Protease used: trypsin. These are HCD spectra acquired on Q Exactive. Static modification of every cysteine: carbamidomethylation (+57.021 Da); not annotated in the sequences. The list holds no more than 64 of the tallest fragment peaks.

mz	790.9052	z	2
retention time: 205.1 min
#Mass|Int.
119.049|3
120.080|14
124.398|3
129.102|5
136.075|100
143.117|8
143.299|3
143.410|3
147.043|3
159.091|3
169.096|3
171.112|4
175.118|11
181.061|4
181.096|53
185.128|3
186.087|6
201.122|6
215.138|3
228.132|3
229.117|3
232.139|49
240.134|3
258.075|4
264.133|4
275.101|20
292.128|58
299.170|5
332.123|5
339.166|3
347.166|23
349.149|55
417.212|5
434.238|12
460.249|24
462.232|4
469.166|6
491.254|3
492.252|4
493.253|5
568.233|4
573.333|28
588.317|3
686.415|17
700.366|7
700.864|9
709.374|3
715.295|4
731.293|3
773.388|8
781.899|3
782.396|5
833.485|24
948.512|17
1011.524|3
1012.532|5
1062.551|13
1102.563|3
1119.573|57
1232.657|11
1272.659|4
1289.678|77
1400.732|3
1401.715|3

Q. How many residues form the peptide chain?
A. 14 residues in total.

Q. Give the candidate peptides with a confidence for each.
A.
1. YQGLGNDFLLLDGR (confidence 99%)

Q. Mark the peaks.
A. 120.080 F immonium; 136.075 Y immonium; 143.117 int. GL-CO; 171.112 int. GL; 175.118 y1; 186.087 int. QG; 201.122 int. LD-CO; 228.132 int. GLG; 229.117 int. LD; 232.139 y2; 264.133 a2; 275.101 b2-NH3; 292.128 b2; 299.170 int. QGL; 332.123 b3-NH3; 347.166 y3; 349.149 b3; 434.238 a4; 460.249 y4; 462.232 b4; 573.333 y5; 686.415 y6; 700.366 y13-H2O 2+; 700.864 y13-NH3 2+; 709.374 y13 2+; 731.293 b7-NH3; 781.899 p-H2O 2+; 782.396 p-NH3 2+; 833.485 y7; 948.512 y8; 1062.551 y9; 1119.573 y10; 1232.657 y11; 1272.659 y12-NH3; 1289.678 y12

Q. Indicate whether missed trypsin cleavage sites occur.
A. Zero missed sites.

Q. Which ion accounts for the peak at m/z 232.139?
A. The m/z 232.139 peak is y2, meaning the last 2 residues (GR), charge 1+.